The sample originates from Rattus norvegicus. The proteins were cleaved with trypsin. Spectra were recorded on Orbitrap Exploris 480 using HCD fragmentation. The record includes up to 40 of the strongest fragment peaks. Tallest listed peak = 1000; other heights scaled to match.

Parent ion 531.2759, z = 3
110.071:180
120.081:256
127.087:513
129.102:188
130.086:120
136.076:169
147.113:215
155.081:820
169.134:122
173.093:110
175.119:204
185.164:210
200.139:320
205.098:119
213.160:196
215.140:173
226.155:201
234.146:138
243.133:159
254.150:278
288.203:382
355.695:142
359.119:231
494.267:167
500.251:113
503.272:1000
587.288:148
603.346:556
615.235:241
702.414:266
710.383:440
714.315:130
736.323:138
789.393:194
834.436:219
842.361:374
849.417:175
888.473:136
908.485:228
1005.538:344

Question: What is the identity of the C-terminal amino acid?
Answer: Lysine (K)

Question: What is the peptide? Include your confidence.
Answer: GPVFGEPPTPLHESK
Confidence: 99%

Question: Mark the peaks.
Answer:
ion	m/z
y1	147.113
y2	234.146
y4	500.251
y6	710.383
y6++	355.695
y8	908.485
y9	1005.538
y9++	503.272
b2	155.081
b3	254.150
b6	587.288
y1-H2O	129.102
y1-NH3	130.086
y3-H2O++	173.093
y9-H2O++	494.267
a2	127.087
a3	226.155
int. FG	205.098
H immonium	110.071
F immonium	120.081